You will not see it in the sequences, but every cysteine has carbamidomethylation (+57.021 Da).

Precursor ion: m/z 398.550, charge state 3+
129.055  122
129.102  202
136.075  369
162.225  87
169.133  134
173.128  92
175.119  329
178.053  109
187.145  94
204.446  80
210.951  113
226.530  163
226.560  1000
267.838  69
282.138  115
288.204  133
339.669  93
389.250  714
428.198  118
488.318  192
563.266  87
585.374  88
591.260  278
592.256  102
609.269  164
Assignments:
ion	m/z
y1 +R	175.119
y2 +I	288.204
y3 +T	389.250
y4 +V	488.318
y5 +P	585.374
b5	609.269
b4-H2O	428.198
b5-H2O	591.260
immonium Y	136.075
Top candidate: EMKGYPVTIR
Probability correct: 99%
Next best: none found
Molecular formula: C53H88N14O15S | Calculated monoisotopic mass: 1192.6274 Da | Cleavages seen: 5 of 9 | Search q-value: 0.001 | Protein match: Pyruvate, phosphate dikinase (SAMN02745226_00613, A0A1M7S7Q3) | Organism: Fervidobacterium gondwanense | Order not fixed by the main ion series: E1-Y5

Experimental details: Material from Fervidobacterium gondwanense DSM 13020 was analysed. Cleaved with trypsin. The data come from Orbitrap Exploris 480.